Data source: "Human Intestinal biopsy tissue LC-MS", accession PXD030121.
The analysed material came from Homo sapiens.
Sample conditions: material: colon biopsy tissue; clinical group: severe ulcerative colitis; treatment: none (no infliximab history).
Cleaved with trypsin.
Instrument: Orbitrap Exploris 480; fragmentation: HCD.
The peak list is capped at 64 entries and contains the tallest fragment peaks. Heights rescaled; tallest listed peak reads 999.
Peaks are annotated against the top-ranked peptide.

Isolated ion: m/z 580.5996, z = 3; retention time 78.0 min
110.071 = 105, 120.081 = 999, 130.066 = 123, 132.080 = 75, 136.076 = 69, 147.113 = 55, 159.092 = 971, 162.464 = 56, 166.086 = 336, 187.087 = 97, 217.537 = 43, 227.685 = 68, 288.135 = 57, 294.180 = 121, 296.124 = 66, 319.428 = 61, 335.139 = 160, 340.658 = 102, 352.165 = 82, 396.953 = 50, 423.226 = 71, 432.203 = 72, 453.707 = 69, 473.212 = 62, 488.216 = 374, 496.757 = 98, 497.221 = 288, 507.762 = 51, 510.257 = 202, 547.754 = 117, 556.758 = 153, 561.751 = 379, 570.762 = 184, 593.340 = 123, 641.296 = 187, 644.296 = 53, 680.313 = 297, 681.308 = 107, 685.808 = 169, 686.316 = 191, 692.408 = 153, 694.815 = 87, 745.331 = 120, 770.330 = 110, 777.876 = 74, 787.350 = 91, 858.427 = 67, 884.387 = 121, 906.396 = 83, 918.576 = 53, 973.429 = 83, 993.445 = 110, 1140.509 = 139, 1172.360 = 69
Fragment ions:
120.081 → imm F
159.092 → imm W
561.751 → b9-H2O++
488.216 → b8-H2O++
166.086 → y1+
680.313 → b5+
497.221 → b8++
570.762 → b9++
685.808 → b11-H2O++
1140.509 → b9+
993.445 → b8+
110.071 → imm H
340.658 → b5++
694.815 → b11++
906.396 → b7+
352.165 → y2+
453.707 → b7++
288.135 → int(TW)
644.296 → b10++
Proposed sequence: RQHEEPESFFTWF
Reliability: very strong, 99%
Mods: none | Chemical formula: C82H106N20O23 | Precursor error: +1.7 ppm | Share of listed intensity explained: 59% | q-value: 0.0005 | Order taken from the database: R1-E5, P6-E7